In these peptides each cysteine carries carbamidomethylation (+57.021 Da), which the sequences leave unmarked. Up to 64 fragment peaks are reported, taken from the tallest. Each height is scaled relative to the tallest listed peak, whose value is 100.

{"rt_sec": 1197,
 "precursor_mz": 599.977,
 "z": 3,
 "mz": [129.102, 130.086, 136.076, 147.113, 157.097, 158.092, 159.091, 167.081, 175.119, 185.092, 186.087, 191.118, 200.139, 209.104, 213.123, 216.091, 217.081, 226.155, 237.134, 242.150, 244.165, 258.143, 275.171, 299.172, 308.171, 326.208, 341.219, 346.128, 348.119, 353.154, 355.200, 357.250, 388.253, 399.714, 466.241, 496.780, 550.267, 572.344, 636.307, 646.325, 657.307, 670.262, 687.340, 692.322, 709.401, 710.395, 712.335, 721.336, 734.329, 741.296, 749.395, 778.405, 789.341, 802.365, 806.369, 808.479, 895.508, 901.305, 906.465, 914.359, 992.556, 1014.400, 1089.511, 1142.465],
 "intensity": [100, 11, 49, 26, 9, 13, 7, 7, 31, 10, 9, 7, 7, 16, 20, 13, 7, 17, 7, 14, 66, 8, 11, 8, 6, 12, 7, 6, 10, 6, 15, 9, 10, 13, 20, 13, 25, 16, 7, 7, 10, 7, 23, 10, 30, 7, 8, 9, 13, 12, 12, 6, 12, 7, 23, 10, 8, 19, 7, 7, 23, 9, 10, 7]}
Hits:
- KAFSEENPSVHSQLPK (99%)
Mods: none | Intensity explained: 49% | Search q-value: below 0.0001 | Source protein: Obg-like ATPase 1 (A0A068Y7Q6) | Location: 297-312 | Taxon: Echinococcus multilocularis | Order not shown by the fragments: K1-A2, F3-E6
Labelled peaks: y1-H2O = 129.102; y2 = 244.165; y6 = 709.401; y1 = 147.113; y9 = 992.556; b7 = 806.369; int HSQL = 466.241; y2-H2O = 226.155; y5 = 572.344; y6++ = 355.200; y9++ = 496.780; b7-NH3 = 789.341; y1-NH3 = 130.086; b6 = 692.322; b10 = 1089.511; y7 = 808.479; b12++ = 657.307; b13++ = 721.336; y3 = 357.250; b13-H2O++ = 712.335; y8 = 895.508; b2 = 200.139; int PSVHSQ = 636.307; int HSQ = 353.154

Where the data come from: The sample analysed here came from Echinococcus multilocularis. Experimental condition: material: metacestode vesicle tissue; method: nanoLC C18, Q Exactive, data-dependent label-free. The proteins underwent trypsin digestion. Fragmentation used: HCD.